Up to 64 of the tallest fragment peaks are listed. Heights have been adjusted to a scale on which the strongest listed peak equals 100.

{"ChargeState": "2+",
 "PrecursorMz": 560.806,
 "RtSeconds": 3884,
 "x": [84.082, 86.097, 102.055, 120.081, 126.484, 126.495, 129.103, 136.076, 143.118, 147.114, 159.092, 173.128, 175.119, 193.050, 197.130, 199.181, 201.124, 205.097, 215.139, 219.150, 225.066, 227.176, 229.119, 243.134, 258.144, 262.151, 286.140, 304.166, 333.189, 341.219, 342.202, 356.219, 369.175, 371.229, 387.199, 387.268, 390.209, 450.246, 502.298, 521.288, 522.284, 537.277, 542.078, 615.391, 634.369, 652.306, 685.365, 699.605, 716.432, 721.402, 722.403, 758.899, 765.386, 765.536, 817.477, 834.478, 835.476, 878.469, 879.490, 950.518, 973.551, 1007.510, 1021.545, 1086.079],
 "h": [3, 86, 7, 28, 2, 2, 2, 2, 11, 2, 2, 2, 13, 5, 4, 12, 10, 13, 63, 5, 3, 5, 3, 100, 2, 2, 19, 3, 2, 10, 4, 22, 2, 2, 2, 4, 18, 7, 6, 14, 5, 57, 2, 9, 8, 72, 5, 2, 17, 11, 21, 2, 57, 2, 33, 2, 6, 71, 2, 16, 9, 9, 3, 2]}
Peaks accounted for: y1 = 175.119; y2 = 262.151; y3 = 333.189; y4 = 390.209; y5 = 537.277; y6 = 652.306; y7 = 765.386; y8 = 878.469; y9 = 1007.510; b2 = 243.134; b3 = 356.219; a2 = 215.139; int(LL-CO) = 199.181; int(LD-CO) = 201.124; int(FG) = 205.097; int(LL) = 227.176; int(LD) = 229.119; int(LLD) = 342.202; imm. L/I = 86.097; imm. E = 102.055; imm. F = 120.081
Top hit: LELLDFGASR (confidence 99%)
PTMs: none
Formula: C50H81N13O16
Monoisotopic mass: 1119.5924 Da
Backbone bonds with an ion: 9 of 9
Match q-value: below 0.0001
Source protein: ABC1 atypical kinase-like domain-containing protein (SMACR_02668, A0A8S9A830)
Location: 629-638
Organism: Sordaria macrospora
Order taken from the database: none
Probably mixed in: VADLSLAAFGR/2 at m/z 560.31, with b3 = 286.140; y4 = 450.246; y6 = 634.369; y7 = 721.402; y8 = 834.478

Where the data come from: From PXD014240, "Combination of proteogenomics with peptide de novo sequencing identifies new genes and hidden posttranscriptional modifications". The specimen is from Sordaria macrospora. Sample details: strain: R19027 (wild type); genotype: wild type; genome: PRJNA391581; material: mycelium; time: 7 days; medium: BMM liquid medium; method: trypsin digestion, pH 8. Proteolysis: trypsin.